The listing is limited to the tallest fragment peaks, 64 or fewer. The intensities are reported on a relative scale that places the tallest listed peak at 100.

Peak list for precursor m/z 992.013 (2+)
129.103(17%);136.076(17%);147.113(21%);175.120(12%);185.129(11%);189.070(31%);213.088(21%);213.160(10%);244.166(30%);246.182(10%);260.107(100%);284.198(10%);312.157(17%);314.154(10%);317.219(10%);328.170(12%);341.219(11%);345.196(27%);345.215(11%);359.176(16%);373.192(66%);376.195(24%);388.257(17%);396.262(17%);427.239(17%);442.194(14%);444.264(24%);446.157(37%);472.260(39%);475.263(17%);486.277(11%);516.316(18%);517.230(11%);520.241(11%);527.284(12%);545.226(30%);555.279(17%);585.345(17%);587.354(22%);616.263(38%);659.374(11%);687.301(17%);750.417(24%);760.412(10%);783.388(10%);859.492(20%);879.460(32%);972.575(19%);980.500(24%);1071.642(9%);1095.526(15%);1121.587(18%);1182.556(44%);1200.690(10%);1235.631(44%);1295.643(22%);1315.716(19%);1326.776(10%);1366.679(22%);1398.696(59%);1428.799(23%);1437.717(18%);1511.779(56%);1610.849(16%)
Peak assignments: 129.103 -> y1-H2O | 136.076 -> imm(Y) | 147.113 -> y1 | 185.129 -> internal AL | 189.070 -> b2 | 213.160 -> internal LV | 246.182 -> y2 | 260.107 -> b3 | 284.198 -> internal ALV | 317.219 -> y3 | 345.196 -> a4 | 373.192 -> b4 | 388.257 -> y4 | 444.264 -> a5 | 472.260 -> b5 | 516.316 -> y5 | 520.241 -> internal LYNE | 585.345 -> b6 | 587.354 -> y6 | 750.417 -> y7 | 879.460 -> y8 | 1121.587 -> y10 | 1235.631 -> y11 | 1398.696 -> y12 | 1511.779 -> y13 | 1610.849 -> y14
Best match: GMALVLYNEIEYAQAAVK
ID confidence: 0.99
PTMs: none; Calculated mass: 1982.0183 Da; From protein: Msx2-interacting protein (SPEN, Q96T58); Taxon: Homo sapiens; Residues the ladder does not order: G1-M2, E9-I10

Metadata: The specimen is from Homo sapiens. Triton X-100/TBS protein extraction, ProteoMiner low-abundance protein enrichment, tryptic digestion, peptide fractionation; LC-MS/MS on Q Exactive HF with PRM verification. Recorded for this sample: material: bladder tissue; method: LC-MS/MS, Q Exactive HF. Protease: trypsin. Fragmentation: HCD.